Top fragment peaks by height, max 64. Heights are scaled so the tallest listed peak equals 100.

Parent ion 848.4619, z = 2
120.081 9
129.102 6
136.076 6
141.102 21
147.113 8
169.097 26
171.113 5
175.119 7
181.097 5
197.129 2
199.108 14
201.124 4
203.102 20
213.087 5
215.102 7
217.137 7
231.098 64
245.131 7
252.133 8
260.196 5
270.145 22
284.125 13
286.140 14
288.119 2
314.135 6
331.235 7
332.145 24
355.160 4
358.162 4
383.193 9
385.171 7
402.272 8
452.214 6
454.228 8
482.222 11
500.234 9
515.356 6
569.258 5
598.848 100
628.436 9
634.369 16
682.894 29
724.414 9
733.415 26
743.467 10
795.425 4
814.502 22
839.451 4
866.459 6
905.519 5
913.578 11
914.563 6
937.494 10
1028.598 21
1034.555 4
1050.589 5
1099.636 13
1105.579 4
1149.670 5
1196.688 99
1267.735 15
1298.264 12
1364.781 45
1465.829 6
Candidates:
* TEATPPADVADLLAALK [favoured, 75%]
* TETAPPADVADLLAALK [outside chance, 20%]
The peaks leave doubt about the order of one residue pair.
What each peak is, taking the likeliest candidate:
147.113 y1
260.196 y2
331.235 y3
402.272 y4
515.356 y5
628.436 y6
743.467 y7
814.502 y8
913.578 y9
1028.598 y10
1099.636 y11
1196.688 y12
598.848 y12(2+)
1465.829 y15
733.415 y15(2+)
231.098 b2
500.234 b5
129.102 y1-18
724.414 y15-18(2+)
213.087 b2-18
284.125 b3-18
385.171 b4-18
482.222 b5-18
203.102 a2
839.451 p-18(2+)
141.102 internal-PA-28
169.097 internal-PA
171.113 internal-VA
181.097 internal-TP-18
199.108 internal-TP
215.102 internal-DV
252.133 internal-ATP-18
270.145 internal-ATP
286.140 internal-ADV
383.193 internal-PADV
454.228 internal-PADVA
569.258 internal-PADVAD

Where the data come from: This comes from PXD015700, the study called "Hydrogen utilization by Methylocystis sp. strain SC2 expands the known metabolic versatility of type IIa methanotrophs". The sample comes from Methylocystis hydrogenophila. The sample: strain: SC2; material: cells. Proteins were proteolysed with trypsin. Data were collected on Q Exactive.